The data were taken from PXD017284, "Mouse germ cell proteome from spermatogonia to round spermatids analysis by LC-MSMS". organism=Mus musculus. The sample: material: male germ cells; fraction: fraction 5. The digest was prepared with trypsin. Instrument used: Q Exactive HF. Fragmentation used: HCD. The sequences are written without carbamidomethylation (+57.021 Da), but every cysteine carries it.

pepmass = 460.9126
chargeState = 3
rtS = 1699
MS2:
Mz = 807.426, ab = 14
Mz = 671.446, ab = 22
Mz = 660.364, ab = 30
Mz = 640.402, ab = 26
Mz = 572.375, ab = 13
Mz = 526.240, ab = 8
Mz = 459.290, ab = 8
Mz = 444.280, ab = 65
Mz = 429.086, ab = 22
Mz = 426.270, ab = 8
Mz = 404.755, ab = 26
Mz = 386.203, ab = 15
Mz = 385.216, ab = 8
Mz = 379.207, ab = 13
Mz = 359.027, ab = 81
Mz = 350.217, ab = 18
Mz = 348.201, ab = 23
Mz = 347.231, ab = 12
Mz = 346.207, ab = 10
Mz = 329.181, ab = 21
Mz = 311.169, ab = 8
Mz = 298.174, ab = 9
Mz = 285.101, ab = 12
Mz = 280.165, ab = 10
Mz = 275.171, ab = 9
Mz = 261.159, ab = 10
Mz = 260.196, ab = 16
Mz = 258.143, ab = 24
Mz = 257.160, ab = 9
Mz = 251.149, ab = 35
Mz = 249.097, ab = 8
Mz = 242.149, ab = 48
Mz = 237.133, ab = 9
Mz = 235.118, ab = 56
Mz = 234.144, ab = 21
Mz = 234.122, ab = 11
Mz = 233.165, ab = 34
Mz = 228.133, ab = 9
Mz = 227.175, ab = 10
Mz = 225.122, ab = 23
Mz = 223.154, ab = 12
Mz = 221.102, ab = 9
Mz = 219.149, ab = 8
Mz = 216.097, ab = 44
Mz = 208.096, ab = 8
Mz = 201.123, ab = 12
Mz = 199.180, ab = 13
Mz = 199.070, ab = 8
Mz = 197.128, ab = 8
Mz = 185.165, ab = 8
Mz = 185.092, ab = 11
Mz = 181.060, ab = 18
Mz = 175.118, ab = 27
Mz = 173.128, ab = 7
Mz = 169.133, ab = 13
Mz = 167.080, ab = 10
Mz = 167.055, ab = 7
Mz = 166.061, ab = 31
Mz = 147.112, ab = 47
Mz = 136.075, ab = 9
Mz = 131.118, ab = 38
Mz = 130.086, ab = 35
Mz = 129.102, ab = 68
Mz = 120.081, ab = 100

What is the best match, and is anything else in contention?
SQLQHM(ox)PVPSIK [0.99]

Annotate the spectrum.
y1-H2O 129.102, y1-NH3 130.086, y1 147.112, b2-NH3 199.070, b2 216.097, y2 260.196, internal-PSI-H2O 280.165, internal-PSI 298.174, b3-H2O 311.169, b3 329.181, y3 347.231, internal-LQH 379.207, y7-H2O++ 385.216, y4-H2O 426.270, y4 444.280, internal-LQHM(ox) 526.240, y6 640.402
Further peaks fit a co-eluting peptide: IHVILAQK (2+), giving b2 251.149, y2 275.171, y3 346.207, b3 350.217, y4 459.290, y5 572.375, y6 671.446